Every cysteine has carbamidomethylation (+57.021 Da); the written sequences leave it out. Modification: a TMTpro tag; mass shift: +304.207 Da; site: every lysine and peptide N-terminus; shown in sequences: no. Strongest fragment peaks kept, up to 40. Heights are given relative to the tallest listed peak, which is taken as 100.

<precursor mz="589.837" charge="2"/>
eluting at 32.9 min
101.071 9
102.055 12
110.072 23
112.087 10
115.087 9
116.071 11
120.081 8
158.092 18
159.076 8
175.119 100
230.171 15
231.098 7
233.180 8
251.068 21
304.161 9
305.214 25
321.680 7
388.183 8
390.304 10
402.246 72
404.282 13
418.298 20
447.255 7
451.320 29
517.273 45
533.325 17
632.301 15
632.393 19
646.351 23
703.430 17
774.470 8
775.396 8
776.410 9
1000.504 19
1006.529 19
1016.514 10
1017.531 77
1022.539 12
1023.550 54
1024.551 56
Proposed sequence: VEVAATER
Assignment confidence: confident, 99%
Mods: only the fixed ones | Molecular formula: C44[13C]7H88N12[15N]2O17 | Calculated mass: 1177.6627 Da | Intensity explained: 33% | Backbone bonds with an ion: 7 of 7 | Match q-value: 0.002 | Taxon: Homo sapiens
Annotated peaks: [(175.119, "y1"), (304.161, "y2"), (646.351, "y6"), (775.396, "y7"), (404.282, "b1"), (533.325, "b2"), (632.393, "b3"), (703.430, "b4"), (774.470, "b5"), (158.092, "y1-NH3"), (388.183, "y3-NH3"), (102.055, "immonium E"), (112.087, "immonium R-NH3"), (305.214, "tag ion")]

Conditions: Taxonomy: Homo sapiens. enzyme=trypsin. Precursors were fragmented using HCD; instrument: Q Exactive.